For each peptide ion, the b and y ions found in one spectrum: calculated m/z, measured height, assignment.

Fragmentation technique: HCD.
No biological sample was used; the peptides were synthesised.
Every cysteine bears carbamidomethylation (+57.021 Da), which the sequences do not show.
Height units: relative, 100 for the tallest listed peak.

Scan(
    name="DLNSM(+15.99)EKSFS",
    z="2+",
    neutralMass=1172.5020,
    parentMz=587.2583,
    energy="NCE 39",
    msms={229.118: (100, "b2"), 106.050: (70, "y1"), 468.245: (49, "y4"), 253.118: (42, "y2"), 343.161: (29, "b3"), 597.288: (23, "y5"), 430.193: (13, "b4"), 831.355: (13, "y7"), 744.323: (12, "y6"), 921.398: (11, "b8"), 945.398: (7, "y8"), 340.150: (5, "y3"), 577.229: (4, "b5"), 706.271: (4, "b6"), 834.366: (3, "b7"), 372.665: (2, "y6^2+"), 416.181: (2, "y7^2+"), 461.203: (2, "b8^2+")}
)

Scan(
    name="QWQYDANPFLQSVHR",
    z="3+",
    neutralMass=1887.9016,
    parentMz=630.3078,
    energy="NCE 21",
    msms={723.860: (100, "y12^2+"), 642.328: (52, "y11^2+"), 787.889: (33, "y13^2+"), 492.275: (21, "y8^2+"), 584.815: (21, "y10^2+"), 626.337: (15, "y5"), 739.421: (13, "y6"), 315.145: (10, "b2"), 549.296: (10, "y9^2+"), 983.542: (10, "y8"), 498.278: (6, "y4"), 906.374: (5, "b7"), 175.119: (4, "y1"), 443.204: (4, "b3"), 880.929: (4, "y14^2+"), 313.672: (3, "y5^2+"), 312.178: (2, "y2"), 411.246: (2, "y3")}
)

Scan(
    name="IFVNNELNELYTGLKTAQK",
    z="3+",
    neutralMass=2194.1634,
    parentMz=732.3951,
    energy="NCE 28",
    msms={968.013: (100, "y17^2+"), 261.160: (87, "b2"), 918.479: (84, "y16^2+"), 861.457: (33, "y15^2+"), 739.914: (30, "y13^2+"), 1009.568: (22, "y9"), 846.504: (20, "y8"), 683.372: (17, "y12^2+"), 804.436: (17, "y14^2+"), 1041.547: (17, "y18^2+"), 745.457: (13, "y7"), 447.256: (10, "y4"), 360.228: (9, "b3"), 575.351: (8, "y5"), 1122.652: (8, "y10"), 147.113: (7, "y1"), 1365.737: (7, "y12"), 1073.526: (6, "b9"), 346.208: (4, "y3"), 505.287: (4, "y9^2+"), 717.357: (4, "b6"), 1251.694: (4, "y11"), 275.171: (3, "y2"), 423.756: (3, "y8^2+"), 474.271: (3, "b4"), 561.830: (3, "y10^2+"), 626.351: (3, "y11^2+"), 925.488: (2, "b16^2+"), 961.007: (2, "b17^2+"), 588.314: (1, "b5"), 830.441: (1, "b7"), 944.484: (1, "b8")}
)

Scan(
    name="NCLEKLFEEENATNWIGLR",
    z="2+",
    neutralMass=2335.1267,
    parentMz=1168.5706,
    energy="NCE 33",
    msms={275.081: (100, "b2"), 758.387: (72, "b6"), 388.165: (68, "b3"), 517.208: (62, "b4"), 1578.755: (59, "y13"), 345.224: (45, "y3"), 1302.644: (45, "y11"), 1431.686: (45, "y12"), 1173.601: (32, "y10"), 1044.558: (30, "y9"), 910.471: (28, "y15^2+"), 905.455: (23, "b7"), 1691.839: (23, "y14"), 930.516: (22, "y8"), 175.119: (20, "y1"), 644.388: (19, "y5"), 859.478: (19, "y7"), 458.309: (17, "y4"), 645.302: (12, "b5"), 1034.498: (12, "b8"), 1031.534: (10, "y17^2+"), 974.992: (7, "y16^2+"), 1111.549: (6, "y18^2+"), 1819.934: (6, "y15"), 288.203: (4, "y2"), 1163.540: (4, "b9"), 1292.583: (4, "b10"), 1948.976: (1, "y16")}
)

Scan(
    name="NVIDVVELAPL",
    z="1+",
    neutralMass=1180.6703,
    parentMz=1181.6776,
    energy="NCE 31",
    msms={442.230: (100, "b4"), 541.298: (89, "b5"), 214.119: (57, "b2"), 769.409: (55, "b7"), 640.366: (46, "b6"), 327.203: (33, "b3"), 882.493: (21, "b8"), 229.155: (20, "y2"), 953.530: (15, "b9"), 300.192: (6, "y3"), 132.102: (1, "y1")}
)

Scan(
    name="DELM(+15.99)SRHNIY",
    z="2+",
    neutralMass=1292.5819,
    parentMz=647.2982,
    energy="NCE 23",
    msms={556.761: (100, "b9^2+"), 500.219: (62, "b8^2+"), 525.263: (16, "y8^2+"), 589.785: (13, "y9^2+"), 885.388: (8, "b7"), 936.436: (7, "y7"), 245.077: (6, "b2"), 789.400: (6, "y6"), 999.431: (5, "b8"), 443.198: (4, "b7^2+"), 468.721: (4, "y7^2+"), 748.329: (4, "b6"), 295.165: (3, "y2"), 358.161: (3, "b3"), 546.267: (3, "y4"), 702.368: (3, "y5"), 409.208: (2, "y3"), 505.196: (2, "b4"), 1049.520: (2, "y8"), 182.081: (1, "y1")}
)

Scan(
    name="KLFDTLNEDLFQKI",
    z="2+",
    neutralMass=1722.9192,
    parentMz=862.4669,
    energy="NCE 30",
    msms={260.197: (100, "y2"), 1464.737: (73, "b12"), 1336.678: (68, "b11"), 1189.610: (61, "b10"), 1076.526: (58, "b9"), 1482.747: (44, "y12"), 535.324: (39, "y4"), 504.282: (37, "b4"), 1220.652: (34, "y10"), 388.255: (29, "y3"), 718.413: (27, "b6"), 1006.520: (27, "y8"), 242.186: (25, "b2"), 648.408: (24, "y5"), 1335.679: (24, "y11"), 961.499: (22, "b8"), 796.920: (20, "b13^2+"), 1119.604: (19, "y9"), 1595.832: (19, "y13"), 389.255: (14, "b3"), 763.435: (14, "y6"), 892.477: (12, "y7"), 538.767: (10, "b9^2+"), 605.329: (10, "b5"), 595.309: (8, "b10^2+"), 832.456: (8, "b7")}
)

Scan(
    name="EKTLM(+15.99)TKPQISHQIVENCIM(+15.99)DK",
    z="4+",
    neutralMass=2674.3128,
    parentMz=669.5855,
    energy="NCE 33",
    msms={705.874: (100, "b12^2+"), 925.375: (100, "y7"), 1024.444: (97, "y8"), 409.175: (74, "y3"), 470.919: (64, "b12^3+"), 796.333: (64, "y6"), 513.605: (62, "b13^3+"), 914.440: (54, "y15^2+"), 769.903: (48, "b13^2+"), 258.145: (43, "b2"), 262.140: (41, "y2"), 682.290: (36, "y5"), 1137.528: (36, "y9"), 522.259: (33, "y4"), 147.113: (31, "y1"), 665.351: (30, "b17^3+"), 359.193: (23, "b3"), 806.732: (21, "y20^3+"), 551.299: (18, "b14^3+"), 627.336: (15, "b16^3+"), 180.100: (13, "b3^2+"), 735.355: (13, "y18^3+"), 619.312: (11, "b5"), 701.826: (11, "y11^2+"), 826.445: (11, "b14^2+"), 609.962: (10, "y15^3+"), 997.522: (10, "b17^2+"), 637.345: (8, "b11^2+"), 720.360: (8, "b6"), 801.884: (8, "y13^2+"), 1489.677: (8, "y12"), 849.431: (7, "y21^3+"), 875.980: (7, "b15^2+"), 940.501: (7, "b16^2+"), 978.487: (7, "y16^2+"), 1265.586: (7, "y10")}
)